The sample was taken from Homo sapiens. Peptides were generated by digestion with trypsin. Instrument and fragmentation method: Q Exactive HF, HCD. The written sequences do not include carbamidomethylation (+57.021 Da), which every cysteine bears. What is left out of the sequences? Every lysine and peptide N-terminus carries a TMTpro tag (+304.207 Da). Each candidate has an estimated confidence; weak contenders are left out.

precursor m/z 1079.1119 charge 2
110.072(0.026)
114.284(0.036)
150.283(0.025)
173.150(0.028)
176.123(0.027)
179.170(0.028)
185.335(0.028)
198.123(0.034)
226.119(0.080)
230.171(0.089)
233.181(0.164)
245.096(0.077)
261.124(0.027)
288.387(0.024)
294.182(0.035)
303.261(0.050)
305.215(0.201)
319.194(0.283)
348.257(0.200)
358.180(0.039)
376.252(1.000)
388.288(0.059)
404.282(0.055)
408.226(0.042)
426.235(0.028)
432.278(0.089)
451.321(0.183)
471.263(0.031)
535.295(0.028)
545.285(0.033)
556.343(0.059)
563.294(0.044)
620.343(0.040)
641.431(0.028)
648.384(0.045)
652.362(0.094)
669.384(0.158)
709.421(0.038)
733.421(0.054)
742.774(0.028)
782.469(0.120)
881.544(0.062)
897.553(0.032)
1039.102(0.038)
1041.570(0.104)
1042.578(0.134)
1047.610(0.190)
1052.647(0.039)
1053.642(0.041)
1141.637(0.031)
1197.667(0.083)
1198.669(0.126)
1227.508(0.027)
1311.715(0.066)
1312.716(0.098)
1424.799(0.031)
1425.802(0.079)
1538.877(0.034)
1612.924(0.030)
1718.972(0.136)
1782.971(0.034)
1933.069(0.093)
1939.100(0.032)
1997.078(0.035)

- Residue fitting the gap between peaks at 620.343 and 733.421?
  With a residue mass of 113.084, leucine or isoleucine (L/I) matches the gap of 113.078.

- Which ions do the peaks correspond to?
  - 451.321: y1 +K
- 669.384: y2 +W(+31.99)
- 782.469: y3 +I
- 881.544: y4 +V
- 1041.570: y5 +C
- 1197.667: y7 +GV
- 1311.715: y8 +N
- 1424.799: y9 +L
- 376.252: b1 +A
- 620.343: b3 +PM(+15.99)
- 733.421: b4 +I
- 652.362: y2-17
- 556.343: b3-64
- 1052.647: b8-64
- 348.257: a1
- 245.096: int(PM(+15.99))
- 358.180: int(PM(+15.99)I)
- 471.263: int(PM(+15.99)IL)
- 305.215: tag ion
- 1042.578: y5 iso1
- 1053.642: b8-64 iso1
- 1312.716: y8 iso1

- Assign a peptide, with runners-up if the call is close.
  #1 APM(+15.99)ILNGVCVIW(+31.99)K, probability 90%